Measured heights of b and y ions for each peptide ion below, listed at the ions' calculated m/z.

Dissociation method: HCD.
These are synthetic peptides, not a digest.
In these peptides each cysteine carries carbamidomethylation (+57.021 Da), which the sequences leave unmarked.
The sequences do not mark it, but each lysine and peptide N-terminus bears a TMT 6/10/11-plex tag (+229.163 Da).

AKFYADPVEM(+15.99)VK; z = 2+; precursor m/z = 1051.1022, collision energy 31
376.276	19	y1
475.344	7	y2
577.834	4	b6 2+
622.380	7	y3
658.465	7	b2
805.534	7	b3
901.002	4	y11 2+
947.543	48	y6
968.597	7	b4
1039.634	7	b5
1154.661	100	b6
1350.782	4	b8
1479.825	7	b9

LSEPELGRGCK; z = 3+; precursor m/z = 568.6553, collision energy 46
268.657	3	y2 2+
343.254	91	b1
375.218	5	y4 2+
376.276	58	y1
403.729	7	y5 2+
430.286	84	b2
460.271	45	y6 2+
524.792	3	y7 2+
536.306	35	y2
573.319	61	y8 2+
593.328	100	y3
637.840	3	y9 2+
656.382	18	b4
664.845	2	b10 2+
681.356	17	y10 2+
749.429	2	y4
785.424	68	b5
806.450	5	y5
898.508	8	b6
919.534	6	y6
955.530	7	b7
1048.577	3	y7
1145.630	19	y8
1274.672	1	y9
1361.704	6	y10

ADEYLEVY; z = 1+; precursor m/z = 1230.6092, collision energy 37
301.207	17	b1
416.234	79	b2
545.277	100	b3
708.340	73	b4
821.424	31	b5
950.467	24	b6

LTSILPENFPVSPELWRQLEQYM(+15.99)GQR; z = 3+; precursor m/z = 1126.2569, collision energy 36
175.119	13	y1
303.178	3	y2
343.254	29	b1
360.199	6	y3
444.302	18	b2
507.234	1	y4
531.334	43	b3
644.418	65	b4
757.502	100	b5
798.356	4	y6
812.407	3	y12 2+
925.454	1	y14 2+
927.399	1	y7
983.597	10	b7
1040.483	1	y8
1067.031	4	y17 2+
1097.640	16	b8
1140.565	1	y18 2+
1168.542	1	y9
1169.144	1	b18 2+
1197.587	3	y19 2+
1225.686	3	b19 2+
1244.709	18	b9
1262.108	1	y20 2+
1290.207	6	b20 2+
1310.634	16	y21 2+
1354.236	3	b21 2+
1367.176	4	y22 2+
1423.718	1	y23 2+
1440.830	3	b11
1467.234	3	y24 2+
1509.286	1	b23 2+
1517.758	3	y25 2+
1527.862	3	b12

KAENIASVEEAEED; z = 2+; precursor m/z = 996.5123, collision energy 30
134.045	5	y1
263.087	6	y2
392.130	3	y3
463.167	3	y4
586.856	48	b7 2+
587.428	3	b1
592.210	2	y5
636.390	30	b8 2+
658.465	3	b2
700.911	68	b9 2+
721.252	2	y6
765.432	100	b10 2+
787.508	5	b3
800.951	62	b11 2+
865.472	52	b12 2+
901.551	6	b4
929.994	27	b13 2+
1014.635	10	b5
1085.672	12	b6
1172.704	7	b7
1271.772	8	b8
1400.815	6	b9
1529.858	3	b10
1600.895	2	b11

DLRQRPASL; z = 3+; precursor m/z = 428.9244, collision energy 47
132.102	23	y1
219.134	11	y2
307.695	20	b3 2+
345.197	100	b1
371.724	7	b4 2+
387.224	3	y4
414.246	32	y7 2+
458.281	10	b2
470.788	6	y8 2+
543.325	2	y5
614.382	2	b3
671.383	5	y6
742.441	4	b4

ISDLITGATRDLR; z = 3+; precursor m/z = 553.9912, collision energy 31
175.119	4	y1
288.203	61	y2
343.254	2	b1
545.313	9	b3
558.330	6	y10 2+
629.372	1	b10 2+
658.397	8	b4
686.885	100	b11 2+
743.427	3	b12 2+

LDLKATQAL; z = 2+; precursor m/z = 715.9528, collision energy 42
132.102	4	y1
203.139	2	y2
343.254	23	b1
458.281	100	b2
464.815	17	b4 2+
500.334	17	b5 2+
550.858	18	b6 2+
571.365	22	b3
614.887	21	b7 2+
650.405	6	b8 2+
860.540	8	y6
928.623	4	b4
973.624	7	y7
999.660	3	b5
1088.651	4	y8

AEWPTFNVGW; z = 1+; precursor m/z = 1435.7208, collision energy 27
301.207	4	b1
430.250	30	b2
475.230	2	y4
616.329	83	b3
713.382	7	b4
814.430	22	b5
820.399	36	y7
961.498	42	b6
1006.478	26	y8
1075.541	67	b7
1135.521	3	y9
1174.609	100	b8
1231.631	37	b9